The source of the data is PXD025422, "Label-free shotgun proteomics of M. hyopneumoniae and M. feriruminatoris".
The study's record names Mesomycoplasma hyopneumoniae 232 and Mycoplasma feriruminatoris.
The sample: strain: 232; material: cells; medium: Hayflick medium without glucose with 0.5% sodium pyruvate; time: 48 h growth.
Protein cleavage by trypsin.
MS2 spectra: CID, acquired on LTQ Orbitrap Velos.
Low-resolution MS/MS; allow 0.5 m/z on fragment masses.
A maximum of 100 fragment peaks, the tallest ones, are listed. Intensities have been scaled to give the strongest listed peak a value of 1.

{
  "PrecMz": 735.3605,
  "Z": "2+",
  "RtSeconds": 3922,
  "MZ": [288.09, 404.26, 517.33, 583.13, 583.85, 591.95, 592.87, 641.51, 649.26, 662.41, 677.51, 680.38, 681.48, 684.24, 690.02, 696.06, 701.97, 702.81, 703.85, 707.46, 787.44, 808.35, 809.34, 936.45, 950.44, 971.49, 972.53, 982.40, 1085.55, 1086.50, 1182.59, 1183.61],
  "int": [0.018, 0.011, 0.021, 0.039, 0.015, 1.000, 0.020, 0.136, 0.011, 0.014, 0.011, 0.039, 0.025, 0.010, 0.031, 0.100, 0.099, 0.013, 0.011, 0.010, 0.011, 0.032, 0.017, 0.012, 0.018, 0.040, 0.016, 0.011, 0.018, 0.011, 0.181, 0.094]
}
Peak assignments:
591.95	y9++
1182.59	y9
641.51	y10++
1183.61	y9 iso1
971.49	y7
680.38	y5
808.35	y6
517.33	y4
809.34	y6 iso1
972.53	y7 iso1
404.26	y3
Peptide call: GMVPNYQYLQEK - near certain
Modifications: none
Chemical formula: C66H100N16O20S
Precursor mass error: +3.0 ppm
Intensity explained: 76%
Backbone bonds with an ion: 7 of 11
From protein: Serine protease, subtilase family active site (mhp287, Q601B5)
Taxon: Mesomycoplasma hyopneumoniae